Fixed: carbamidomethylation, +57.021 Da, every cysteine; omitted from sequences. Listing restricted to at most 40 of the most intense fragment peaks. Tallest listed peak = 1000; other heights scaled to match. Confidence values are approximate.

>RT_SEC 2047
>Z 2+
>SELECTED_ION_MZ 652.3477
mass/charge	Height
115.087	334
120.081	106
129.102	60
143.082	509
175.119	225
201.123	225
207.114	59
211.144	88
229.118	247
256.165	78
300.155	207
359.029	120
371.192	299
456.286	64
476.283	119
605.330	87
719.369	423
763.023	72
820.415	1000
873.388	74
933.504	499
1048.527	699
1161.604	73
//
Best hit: AALDLTNETSIR - very strong
PTMs: none
Formula: C54H94N16O21
Precursor mass error: +2.2 ppm
Intensity explained: 89%
Bond coverage: 8 of 11
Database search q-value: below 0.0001
Taxon: Caulobacter vibrioides
Fragment matches: 175.119 y1 +R | 476.283 y4 +TSI | 605.330 y5 +E | 719.369 y6 +N | 820.415 y7 +T | 933.504 y8 +L | 1048.527 y9 +D | 1161.604 y10 +L | 143.082 b2 +AA | 256.165 b3 +L | 371.192 b4 +D | 115.087 a2 | 201.123 int. SI | 229.118 int. LD | 300.155 int. ALD

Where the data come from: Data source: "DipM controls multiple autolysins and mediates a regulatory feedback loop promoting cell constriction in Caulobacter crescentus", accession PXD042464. The biological source of the sample is Caulobacter vibrioides. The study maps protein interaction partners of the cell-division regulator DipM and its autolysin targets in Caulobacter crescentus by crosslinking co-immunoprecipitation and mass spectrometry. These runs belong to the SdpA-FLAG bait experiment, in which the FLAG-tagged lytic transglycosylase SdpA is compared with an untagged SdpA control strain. The sample: strain: NA1000 derivative; material: cells; extract: anti-FLAG co-immunoprecipitation after formaldehyde crosslinking. Enzyme used for proteolysis: trypsin. Instrument: Q Exactive Plus (fragmentation by HCD).